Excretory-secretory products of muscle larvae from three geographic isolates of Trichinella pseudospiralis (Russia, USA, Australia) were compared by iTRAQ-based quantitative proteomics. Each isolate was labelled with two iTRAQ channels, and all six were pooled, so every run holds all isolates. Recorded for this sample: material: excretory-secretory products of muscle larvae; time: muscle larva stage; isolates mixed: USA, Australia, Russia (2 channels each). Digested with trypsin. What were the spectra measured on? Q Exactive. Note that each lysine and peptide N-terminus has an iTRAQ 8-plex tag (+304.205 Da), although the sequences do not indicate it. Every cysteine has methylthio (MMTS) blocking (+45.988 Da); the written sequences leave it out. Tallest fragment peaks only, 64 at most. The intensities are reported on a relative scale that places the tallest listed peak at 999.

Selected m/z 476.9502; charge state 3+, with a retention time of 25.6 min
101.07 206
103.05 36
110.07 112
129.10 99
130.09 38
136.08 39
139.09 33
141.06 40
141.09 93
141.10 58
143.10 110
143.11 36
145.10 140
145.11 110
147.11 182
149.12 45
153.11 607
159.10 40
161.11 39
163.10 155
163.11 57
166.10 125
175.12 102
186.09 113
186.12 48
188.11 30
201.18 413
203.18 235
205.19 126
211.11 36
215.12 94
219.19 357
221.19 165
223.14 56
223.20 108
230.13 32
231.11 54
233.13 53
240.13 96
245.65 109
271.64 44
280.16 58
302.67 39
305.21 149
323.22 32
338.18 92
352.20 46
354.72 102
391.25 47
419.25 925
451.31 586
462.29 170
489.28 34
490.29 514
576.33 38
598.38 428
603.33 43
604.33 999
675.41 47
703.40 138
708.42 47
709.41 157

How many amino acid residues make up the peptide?
7 residues.

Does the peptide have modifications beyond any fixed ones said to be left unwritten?
No, none to report.

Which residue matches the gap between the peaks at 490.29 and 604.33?
Taking the difference yields 114.04, in agreement with asparagine (N), residue mass 114.04.

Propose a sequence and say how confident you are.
{"NANVQFK": "99%"}

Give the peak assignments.
immonium Q at 101.07, int AN at 186.09, intact tag at 305.21, a1 at 391.25, b1 at 419.25, y1 at 451.31, a2 at 462.29, b2 at 490.29, a3 at 576.33, y2 at 598.38, b3 at 604.33, a4 at 675.41, b4 at 703.40, y3-H2O at 708.42, y3-NH3 at 709.41